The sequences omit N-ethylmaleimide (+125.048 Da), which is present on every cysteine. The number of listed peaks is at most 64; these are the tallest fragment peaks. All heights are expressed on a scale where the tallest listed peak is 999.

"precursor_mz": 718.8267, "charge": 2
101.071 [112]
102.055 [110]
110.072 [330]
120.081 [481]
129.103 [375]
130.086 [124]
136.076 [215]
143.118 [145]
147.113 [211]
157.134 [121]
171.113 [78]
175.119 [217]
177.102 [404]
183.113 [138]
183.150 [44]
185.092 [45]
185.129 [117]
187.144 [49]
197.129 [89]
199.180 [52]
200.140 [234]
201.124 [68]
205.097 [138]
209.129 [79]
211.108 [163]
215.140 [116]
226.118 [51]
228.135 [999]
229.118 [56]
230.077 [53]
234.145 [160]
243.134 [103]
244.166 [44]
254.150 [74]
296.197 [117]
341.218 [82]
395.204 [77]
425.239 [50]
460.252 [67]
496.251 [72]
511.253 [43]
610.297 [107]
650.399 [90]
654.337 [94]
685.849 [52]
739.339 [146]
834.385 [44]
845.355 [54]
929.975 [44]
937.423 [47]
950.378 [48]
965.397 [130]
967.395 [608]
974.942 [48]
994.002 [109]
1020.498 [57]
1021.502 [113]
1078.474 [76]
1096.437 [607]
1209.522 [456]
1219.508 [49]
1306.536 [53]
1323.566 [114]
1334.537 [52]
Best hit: INIECENTGYR
Estimated confidence: high, 99%
Modifications: only the fixed ones
Chemical formula: C60H93N17O22S
Calculated monoisotopic mass: 1435.6402 Da
Precursor mass error: -0.9 ppm
Bond coverage: 9 of 10
Order taken from the database: G9-Y10
What each peak is: 102.055 -> immonium E, 136.076 -> immonium Y, 175.119 -> y1, 200.140 -> a2, 211.108 -> b2-NH3, 215.140 -> IE-CO internal, 228.135 -> b2, 243.134 -> IE internal, 341.218 -> b3, 395.204 -> y3, 496.251 -> y4, 610.297 -> y5, 739.339 -> y6, 967.395 -> y7, 1096.437 -> y8, 1209.522 -> y9, 1306.536 -> y10-NH3, 1323.566 -> y10

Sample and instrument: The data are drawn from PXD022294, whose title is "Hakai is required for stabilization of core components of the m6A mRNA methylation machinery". The sample comes from Drosophila melanogaster. The sample: strain: S2R+; material: cells; genotype: control knockdown (lacZ dsRNA). The sample was digested using trypsin. Acquired on Q Exactive Plus with HCD.